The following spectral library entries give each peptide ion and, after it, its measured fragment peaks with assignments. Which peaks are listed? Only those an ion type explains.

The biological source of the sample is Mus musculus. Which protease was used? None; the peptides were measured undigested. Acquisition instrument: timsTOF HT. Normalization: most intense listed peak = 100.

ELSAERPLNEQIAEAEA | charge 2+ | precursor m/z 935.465
243.135 7 b2
290.131 10 y3
401.166 29 y4-H2O
419.177 15 y4
490.216 29 y5
603.301 16 y6
625.807 17 b11-NH3^2
634.317 19 b11^2
634.822 21 b11^2 13C
682.345 8 b12-NH3^2
686.352 25 b6
690.861 23 b12^2
691.363 25 b12^2 13C
717.365 14 b13-H2O^2
726.373 17 b13^2
781.890 9 b14-H2O^2
790.900 100 b14^2
826.418 66 b15^2
882.431 15 b16-NH3^2
890.940 30 b16^2
891.439 51 b16^2 13C
896.481 8 b8
926.460 9 p-H2O^2
1184.577 8 y11
1451.748 7 b13
Confidence: secure, 99%